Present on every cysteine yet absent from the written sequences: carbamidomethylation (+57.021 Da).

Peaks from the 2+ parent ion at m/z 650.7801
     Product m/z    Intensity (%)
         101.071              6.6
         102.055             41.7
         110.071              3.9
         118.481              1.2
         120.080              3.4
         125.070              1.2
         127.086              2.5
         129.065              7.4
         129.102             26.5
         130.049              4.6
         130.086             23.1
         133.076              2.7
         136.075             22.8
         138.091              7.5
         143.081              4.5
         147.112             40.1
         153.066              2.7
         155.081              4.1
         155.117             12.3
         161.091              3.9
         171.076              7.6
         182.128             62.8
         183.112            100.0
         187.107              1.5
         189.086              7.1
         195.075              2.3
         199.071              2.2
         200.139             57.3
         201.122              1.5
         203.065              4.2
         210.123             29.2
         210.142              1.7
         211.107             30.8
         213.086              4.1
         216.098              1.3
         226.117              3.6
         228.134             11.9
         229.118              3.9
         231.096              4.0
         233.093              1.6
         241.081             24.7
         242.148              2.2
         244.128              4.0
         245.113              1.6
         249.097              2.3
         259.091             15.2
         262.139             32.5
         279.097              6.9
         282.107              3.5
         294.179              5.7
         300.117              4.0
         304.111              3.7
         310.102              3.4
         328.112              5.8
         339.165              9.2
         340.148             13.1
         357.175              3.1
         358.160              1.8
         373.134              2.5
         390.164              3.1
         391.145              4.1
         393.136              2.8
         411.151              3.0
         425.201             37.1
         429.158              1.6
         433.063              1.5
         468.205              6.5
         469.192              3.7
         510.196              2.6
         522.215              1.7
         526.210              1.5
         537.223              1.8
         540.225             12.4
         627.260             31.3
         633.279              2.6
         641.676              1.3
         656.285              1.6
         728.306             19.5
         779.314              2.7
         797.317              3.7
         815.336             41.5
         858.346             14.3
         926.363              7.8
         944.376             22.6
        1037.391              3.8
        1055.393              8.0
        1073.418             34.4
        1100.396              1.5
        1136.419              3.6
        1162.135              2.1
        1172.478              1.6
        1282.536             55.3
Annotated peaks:
147.112  y1 +K
262.139  y2 +D
425.201  y3 +Y
540.225  y4 +D
627.260  y5 +S
728.306  y6 +T
815.336  y7 +S
944.376  y8 +E
1073.418  y9 +E
537.223  y9(2+)
1172.478  y10 +V
228.134  b2 +QV
357.175  b3 +E
129.102  y1-H2O
130.086  y1-NH3
244.128  y2-H2O
245.113  y2-NH3
522.215  y4-H2O
797.317  y7-H2O
926.363  y8-H2O
210.123  b2-H2O
211.107  b2-NH3
339.165  b3-H2O
340.148  b3-NH3
468.205  b4-H2O
469.192  b4-NH3
656.285  b6-H2O
858.346  b8-H2O
1136.419  b10-H2O
101.071  a1
200.139  a2
161.091  int(ST-CO)
171.076  int(ST-H2O)
189.086  int(ST)
201.122  int(VE-CO)
203.065  int(SD)
229.118  int(VE)
231.096  int(EE-CO)
241.081  int(EE-H2O)
259.091  int(EE)
279.097  int(DY)
304.111  int(TSD)
358.160  int(VEE)
391.145  int(STSD)
102.055  imm(E)
136.075  imm(Y)
Interpretation: QVEESTSDYDK
Estimated confidence: secure
Chemical formula: C53H81N13O25 | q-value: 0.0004 | Order taken from the database: none

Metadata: Protein cleavage by trypsin. MS instrument: Q Exactive. Processing: isotope clusters collapsed and converted to charge 1; other peaks left as measured.